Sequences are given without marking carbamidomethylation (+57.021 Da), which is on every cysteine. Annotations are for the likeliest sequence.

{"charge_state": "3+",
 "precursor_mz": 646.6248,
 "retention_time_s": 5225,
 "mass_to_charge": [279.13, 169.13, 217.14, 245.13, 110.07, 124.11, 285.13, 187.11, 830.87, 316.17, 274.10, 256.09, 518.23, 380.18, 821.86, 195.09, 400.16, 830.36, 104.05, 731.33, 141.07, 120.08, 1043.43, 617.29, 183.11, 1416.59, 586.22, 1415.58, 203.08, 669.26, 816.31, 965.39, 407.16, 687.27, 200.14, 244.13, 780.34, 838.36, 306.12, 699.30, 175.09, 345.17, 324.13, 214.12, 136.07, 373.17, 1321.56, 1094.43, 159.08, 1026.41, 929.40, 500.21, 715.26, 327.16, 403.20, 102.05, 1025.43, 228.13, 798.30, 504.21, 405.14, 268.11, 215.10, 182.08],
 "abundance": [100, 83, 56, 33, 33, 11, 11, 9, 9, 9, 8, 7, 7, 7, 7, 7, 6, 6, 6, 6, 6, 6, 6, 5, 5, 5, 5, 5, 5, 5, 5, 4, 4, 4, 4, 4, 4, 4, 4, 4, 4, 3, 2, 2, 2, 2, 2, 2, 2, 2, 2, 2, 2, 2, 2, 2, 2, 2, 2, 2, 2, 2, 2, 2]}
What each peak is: {"Imm-E": 102.05, "Imm-M": 104.05, "Imm-H": 110.07, "Imm-F": 120.08, "Imm-Y": 136.07, "internal AS-H2O": 141.07, "internal AS": 159.08, "internal MA-CO": 175.09, "y1": 182.08, "internal DV-CO": 187.11, "internal HG": 195.09, "internal NL-CO": 200.14, "internal MA": 203.08, "internal VN": 214.12, "internal DV": 215.10, "a2": 217.14, "internal NL": 228.13, "b2": 245.13, "internal ASD-H2O": 256.09, "internal ASD": 274.10, "y2": 279.13, "internal FH": 285.13, "internal HGE-H2O": 306.12, "b3": 316.17, "internal HGE": 324.13, "internal ASDV": 373.17, "y3": 380.18, "internal DFH": 400.16, "b4": 403.20, "internal MASD": 405.14, "b5-H2O": 500.21, "b5": 518.23, "b6": 617.29, "b7": 731.33, "b15-NH3 2+": 821.86, "b15 2+": 830.36, "b15 2+ iso1": 830.87, "y15-H2O 2+": 838.36, "y8": 965.39, "y9": 1094.43, "y11": 1321.56}
Ranked matches:
1. LMASDVNLEDFHGETPY | secure, 99%
Theoretical neutral mass: 1936.8513 Da
Mass error: +0.7 ppm
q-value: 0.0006
Species: Brugia malayi
Precursor neutral mass: 1936.853 Da
Termini: one end was not made by the enzyme
Residues the ladder does not order: L1-M2, D10-E14

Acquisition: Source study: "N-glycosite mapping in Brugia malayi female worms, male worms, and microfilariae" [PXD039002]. The analysed material came from Brugia malayi. Sample details: material: whole worms; time: adult female; treatment: PNGase F deglycosylation in 18O water; extract: total tryptic peptides (no enrichment). The sample was digested using trypsin. Spectra were recorded on Q Exactive using HCD fragmentation.